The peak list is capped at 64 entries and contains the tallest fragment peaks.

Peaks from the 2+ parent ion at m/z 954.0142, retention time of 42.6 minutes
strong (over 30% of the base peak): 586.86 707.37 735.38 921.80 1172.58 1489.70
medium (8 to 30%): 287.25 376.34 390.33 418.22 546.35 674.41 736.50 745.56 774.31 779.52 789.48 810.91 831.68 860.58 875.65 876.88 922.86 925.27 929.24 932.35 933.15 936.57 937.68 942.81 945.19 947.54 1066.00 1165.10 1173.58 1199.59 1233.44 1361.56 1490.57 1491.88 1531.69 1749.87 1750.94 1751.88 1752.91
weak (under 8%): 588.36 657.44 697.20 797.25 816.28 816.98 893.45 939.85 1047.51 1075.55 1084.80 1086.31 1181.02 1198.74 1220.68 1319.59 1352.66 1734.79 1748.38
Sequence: (tmt)-GMP(ox)GFPGASGEQGLK(tmt) - 65%; or (tmt)-GM(ox)PGFPGASGEQGLK(tmt) - 35%
Protein match: Collagen alpha-2(IV) chain (Col4a2, P08122)
Ion assignments (best match): y1 +K(tmt) (376.34); y3 +GL (546.35); y4 +Q (674.41); y6 +GE (860.58); y7 +S (947.54); y9 +GA (1075.55); y10 +P (1172.58); y10++ (586.86); y11 +F (1319.59); y13 +P(ox)G (1489.70); y13++ (745.56); y14++ +M (810.91); b1 +(tmt)-G (287.25); b2 +M (418.22); b4 +P(ox)G (588.36); b5 +F (735.38); b9 (1047.51); b11 +GE (1233.44); b12 +Q (1361.56); b14 +GL (1531.69); y4-NH3 (657.44); a2 (390.33); a5 (707.37); precursor-H2O++ (945.19); b5 isotope (736.50); y10 isotope (1173.58); y13 isotope (1490.57)

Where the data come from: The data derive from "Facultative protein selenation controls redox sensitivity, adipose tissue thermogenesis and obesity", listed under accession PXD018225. Sample species: Mus musculus. Enzyme used for proteolysis: trypsin. The instrument was LTQ Orbitrap Velos, and the fragmentation method was CID. MS2 resolution: low (0.5 m/z tolerance).